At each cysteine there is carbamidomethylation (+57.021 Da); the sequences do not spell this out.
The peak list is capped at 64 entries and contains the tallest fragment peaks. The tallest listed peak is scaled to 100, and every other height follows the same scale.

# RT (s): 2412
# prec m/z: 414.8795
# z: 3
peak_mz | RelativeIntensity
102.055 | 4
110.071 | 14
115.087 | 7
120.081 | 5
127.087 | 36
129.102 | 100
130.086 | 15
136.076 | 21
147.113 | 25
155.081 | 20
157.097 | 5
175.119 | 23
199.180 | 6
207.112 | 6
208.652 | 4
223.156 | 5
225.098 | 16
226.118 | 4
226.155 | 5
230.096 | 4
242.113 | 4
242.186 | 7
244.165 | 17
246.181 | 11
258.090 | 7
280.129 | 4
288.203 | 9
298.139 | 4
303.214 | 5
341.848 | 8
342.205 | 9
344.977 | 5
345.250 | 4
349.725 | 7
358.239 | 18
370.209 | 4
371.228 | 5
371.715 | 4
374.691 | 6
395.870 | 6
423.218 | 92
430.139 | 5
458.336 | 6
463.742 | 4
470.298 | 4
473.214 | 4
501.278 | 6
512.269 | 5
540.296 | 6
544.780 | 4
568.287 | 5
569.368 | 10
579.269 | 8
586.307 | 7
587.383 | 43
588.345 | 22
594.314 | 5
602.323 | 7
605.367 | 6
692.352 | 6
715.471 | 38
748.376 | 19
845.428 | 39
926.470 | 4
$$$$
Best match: GPSGVPCGDIKR (confidence 99%)
Mods: only the fixed ones
Elemental formula: C51H87N17O17S
Theoretical neutral mass: 1241.6187 Da
Precursor error: -1.6 ppm
Explained intensity: 35%
Cleavages seen: 9 of 11
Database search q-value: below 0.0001
Protein: Metabotropic glutamate receptor 7 (Grm7, Q68ED2)
Residues: 61-72
Organism: Mus musculus
Neutral mass: 1241.617 Da
Stretches of unproven order: G4-V5, G8-D9
Matched peaks: 127.087: a2 | 155.081: b2 | 175.119: y1 | 208.652: y3++ | 242.113: b3 | 303.214: y2 | 374.691: y6++ | 395.870: y11+++ | 423.218: y7++ | 430.139: internal-PCGD | 463.742: y8-H2O++ | 544.780: y10++ | 588.345: y5 | 748.376: y6 | 845.428: y7

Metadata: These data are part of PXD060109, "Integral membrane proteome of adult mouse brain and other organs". The origin of the sample is Mus musculus. Experimental condition: genotype: wild type; material: forebrain; extract: integral membrane fraction (carbonate-extracted); time: adult. The proteins had been digested by trypsin.